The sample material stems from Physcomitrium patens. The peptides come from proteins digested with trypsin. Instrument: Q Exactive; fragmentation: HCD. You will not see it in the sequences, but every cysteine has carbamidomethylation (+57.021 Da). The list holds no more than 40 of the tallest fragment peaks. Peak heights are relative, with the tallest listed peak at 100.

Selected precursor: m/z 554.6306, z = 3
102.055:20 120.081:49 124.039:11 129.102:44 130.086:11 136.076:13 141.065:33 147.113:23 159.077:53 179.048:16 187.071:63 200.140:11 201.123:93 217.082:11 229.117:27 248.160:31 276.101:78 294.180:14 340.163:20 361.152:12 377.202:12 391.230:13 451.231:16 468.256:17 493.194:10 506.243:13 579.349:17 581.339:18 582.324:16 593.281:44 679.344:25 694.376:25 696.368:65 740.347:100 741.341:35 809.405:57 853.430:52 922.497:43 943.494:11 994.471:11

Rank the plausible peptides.
DIKPQNIIFSEETK (near certain)

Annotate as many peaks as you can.
imm(E) at 102.055, imm(F) at 120.081, y1-H2O at 129.102, y1-NH3 at 130.086, y1 at 147.113, a2 at 201.123, int. SE at 217.082, b2 at 229.117, y2 at 248.160, int. PQN at 340.163, y3 at 377.202, int. KPQN at 468.256, int. FSEE at 493.194, y4 at 506.243, b5 at 582.324, y5 at 593.281, b6-NH3 at 679.344, b6 at 696.368, y6 at 740.347, y7 at 853.430

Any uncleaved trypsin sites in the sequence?
No missed cleavages.

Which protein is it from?
non-specific serine/threonine protein kinase (LOC112278003, A0A2K1IBV3), residues 311 to 324.

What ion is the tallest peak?
The peak at m/z 740.347 is y6: the last 6 residues (FSEETK), charge 1+.